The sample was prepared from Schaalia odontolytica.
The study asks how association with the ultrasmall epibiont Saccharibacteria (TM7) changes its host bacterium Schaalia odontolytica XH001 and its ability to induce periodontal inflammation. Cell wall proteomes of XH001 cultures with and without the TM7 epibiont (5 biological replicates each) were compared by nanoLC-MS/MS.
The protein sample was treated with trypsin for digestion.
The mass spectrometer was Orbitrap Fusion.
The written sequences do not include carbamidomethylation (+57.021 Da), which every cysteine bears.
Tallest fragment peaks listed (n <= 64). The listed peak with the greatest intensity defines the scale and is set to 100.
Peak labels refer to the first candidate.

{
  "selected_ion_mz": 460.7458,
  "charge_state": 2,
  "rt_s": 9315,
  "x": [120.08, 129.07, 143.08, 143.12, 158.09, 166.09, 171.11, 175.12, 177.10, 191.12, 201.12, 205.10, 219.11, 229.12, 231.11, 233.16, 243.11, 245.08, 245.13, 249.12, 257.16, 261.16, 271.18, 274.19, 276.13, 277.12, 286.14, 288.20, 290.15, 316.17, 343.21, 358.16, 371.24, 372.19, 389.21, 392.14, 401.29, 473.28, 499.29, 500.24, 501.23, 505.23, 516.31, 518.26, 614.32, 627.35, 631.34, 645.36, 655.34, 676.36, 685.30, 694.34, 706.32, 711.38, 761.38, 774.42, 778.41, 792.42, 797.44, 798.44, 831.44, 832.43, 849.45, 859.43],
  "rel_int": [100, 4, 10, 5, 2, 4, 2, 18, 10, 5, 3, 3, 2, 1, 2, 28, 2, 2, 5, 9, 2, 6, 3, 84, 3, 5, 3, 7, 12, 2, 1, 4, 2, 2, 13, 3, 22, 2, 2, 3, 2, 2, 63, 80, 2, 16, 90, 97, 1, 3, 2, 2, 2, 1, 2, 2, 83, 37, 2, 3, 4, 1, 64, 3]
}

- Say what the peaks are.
  175.12 [y1], 288.20 [y2], 401.29 [y3], 516.31 [y4], 645.36 [y5], 792.42 [y6], 849.45 [y7], 129.07 [b2], 276.13 [b3], 158.09 [y1-NH3], 271.18 [y2-NH3], 499.29 [y4-NH3], 627.35 [y5-H2O], 774.42 [y6-H2O], 831.44 [y7-H2O], 177.10 [internal-GF-CO], 201.12 [internal-DI-CO], 205.10 [internal-GF], 229.12 [internal-DI], 245.08 [internal-ED], 249.12 [internal-FE-CO], 277.12 [internal-FE], 358.16 [internal-EDI], 392.14 [internal-FED], 505.23 [internal-FEDI], 120.08 [immonium F]

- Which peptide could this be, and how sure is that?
  AGFEDIIR - 0.85; alternatively AGFEDILR - 0.10
Likely co-fragmented peptide: AAFIEDVR [z=2] - 143.08 [b2], 274.19 [y2], 290.15 [b3], 389.21 [y3], 518.26 [y4], 631.34 [y5], 778.41 [y6]